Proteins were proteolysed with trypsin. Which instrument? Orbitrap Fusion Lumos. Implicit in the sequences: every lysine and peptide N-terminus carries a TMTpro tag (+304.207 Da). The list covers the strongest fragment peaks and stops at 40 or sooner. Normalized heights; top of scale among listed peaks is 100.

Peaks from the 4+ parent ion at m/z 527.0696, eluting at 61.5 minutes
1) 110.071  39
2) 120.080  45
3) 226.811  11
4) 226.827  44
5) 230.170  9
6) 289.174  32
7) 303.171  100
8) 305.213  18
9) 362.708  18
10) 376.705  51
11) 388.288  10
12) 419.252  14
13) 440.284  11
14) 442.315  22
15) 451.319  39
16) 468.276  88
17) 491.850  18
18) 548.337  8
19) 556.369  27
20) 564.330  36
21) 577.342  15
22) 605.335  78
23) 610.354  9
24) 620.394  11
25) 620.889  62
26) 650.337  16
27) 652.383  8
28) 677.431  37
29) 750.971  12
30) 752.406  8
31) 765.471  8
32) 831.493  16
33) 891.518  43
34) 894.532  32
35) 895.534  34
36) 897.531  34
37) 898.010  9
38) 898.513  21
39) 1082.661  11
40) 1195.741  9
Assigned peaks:
451.319,y_1 +K
442.315,y_2++ +K
491.850,y_3++ +V
556.369,y_4++ +E
620.889,y_5++ +E
677.431,y_6++ +I
750.971,y_7++ +F
468.276,b_1 +Y
605.335,b_2 +H
303.171,b_2++
752.406,b_3 +F
376.705,b_3++
440.284,a_1
577.342,a_2
110.071,immonium H
120.080,immonium F
305.213,intact tag
Call: YHFIEEVKK
Probability correct: 99%
Modified residues: only the fixed ones
Molecular formula: C81[13C]21H160N16[15N]6O24
Calculated mass: 2104.2502 Da
Precursor error: -0.5 ppm
Explained intensity: 60%
Neutral mass: 2104.249 Da